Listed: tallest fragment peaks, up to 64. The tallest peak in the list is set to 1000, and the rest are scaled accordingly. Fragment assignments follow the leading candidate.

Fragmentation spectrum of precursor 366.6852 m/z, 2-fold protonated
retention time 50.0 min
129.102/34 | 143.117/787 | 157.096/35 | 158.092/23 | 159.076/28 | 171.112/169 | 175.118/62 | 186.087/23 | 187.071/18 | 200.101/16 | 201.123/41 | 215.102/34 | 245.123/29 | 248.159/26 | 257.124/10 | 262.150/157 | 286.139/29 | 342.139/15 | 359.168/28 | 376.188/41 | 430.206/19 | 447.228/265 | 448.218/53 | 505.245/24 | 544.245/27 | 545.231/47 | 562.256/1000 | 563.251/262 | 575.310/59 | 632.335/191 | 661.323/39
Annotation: 143.117 = a2 | 158.092 = y1-17 | 171.112 = b2 | 175.118 = y1 | 544.245 = y5-18 | 545.231 = y5-17 | 562.256 = y5 | 661.323 = y6
Candidate peptides: {"AVESNGR": "moderate"}

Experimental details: organism=Vibrio cholerae O1 biovar El Tor str. N16961. Co-immunoprecipitation proteomics to identify proteins binding the small protein VcdP in Vibrio cholerae. Wild-type cells carrying an empty vector control or a SPA-tagged VcdP over-expression plasmid were pulled down with anti-FLAG antibody, in three replicates each. Experimental condition: material: cell lysate immunoprecipitate; genotype: wild type with SPA-tagged vcdP over-expression plasmid; treatment: anti-FLAG pull-down; medium: LB; time: mid-log phase. Enzymatic digestion was performed using trypsin. Precursors were fragmented using HCD; instrument: Q Exactive Plus.